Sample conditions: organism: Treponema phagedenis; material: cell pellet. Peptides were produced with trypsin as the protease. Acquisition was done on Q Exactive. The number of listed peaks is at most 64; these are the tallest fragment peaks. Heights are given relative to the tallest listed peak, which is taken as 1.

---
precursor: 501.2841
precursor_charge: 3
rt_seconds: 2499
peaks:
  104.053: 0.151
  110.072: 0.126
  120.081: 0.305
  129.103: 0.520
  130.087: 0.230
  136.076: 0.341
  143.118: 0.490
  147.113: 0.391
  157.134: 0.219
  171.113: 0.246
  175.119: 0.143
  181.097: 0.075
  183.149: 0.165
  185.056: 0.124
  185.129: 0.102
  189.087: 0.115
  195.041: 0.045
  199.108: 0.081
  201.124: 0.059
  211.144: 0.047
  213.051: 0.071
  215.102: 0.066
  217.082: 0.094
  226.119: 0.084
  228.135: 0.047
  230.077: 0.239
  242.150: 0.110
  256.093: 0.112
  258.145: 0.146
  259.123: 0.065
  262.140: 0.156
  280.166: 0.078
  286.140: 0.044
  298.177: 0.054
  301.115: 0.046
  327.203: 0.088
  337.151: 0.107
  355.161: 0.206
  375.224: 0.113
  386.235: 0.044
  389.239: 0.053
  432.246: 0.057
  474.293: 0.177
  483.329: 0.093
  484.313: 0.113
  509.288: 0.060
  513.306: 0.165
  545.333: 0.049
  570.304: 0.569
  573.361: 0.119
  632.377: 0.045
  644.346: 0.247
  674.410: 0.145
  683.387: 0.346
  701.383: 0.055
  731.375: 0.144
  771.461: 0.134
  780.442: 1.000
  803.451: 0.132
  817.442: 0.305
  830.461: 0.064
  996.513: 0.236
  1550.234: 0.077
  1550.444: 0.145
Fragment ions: {"y1 +K": 147.113, "y2 +D": 262.140, "y3 +L": 375.224, "y4 +V": 474.293, "y5 +V": 573.361, "y6 +T": 674.410, "y7 +P": 771.461, "y7++": 386.235, "b5": 513.306, "b6 +M": 644.346, "b7 +S": 731.375, "y1-H2O": 129.103, "y1-NH3": 130.087, "internal PLS-H2O": 280.166, "internal SPT": 286.140, "internal PLS": 298.177, "imm(M)": 104.053}
Call: KPLSSMSPTVVLDK
Chance of being right: 0.99
Mods: none
Theoretical neutral mass: 1500.8222 Da
Error: +5.5 ppm
Matched intensity: 28%
Bonds covered: 9 of 13
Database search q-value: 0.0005
Source protein: Glutathione hydrolase proenzyme (ggt, A0A0B7GPJ9)
Position in protein: 464-477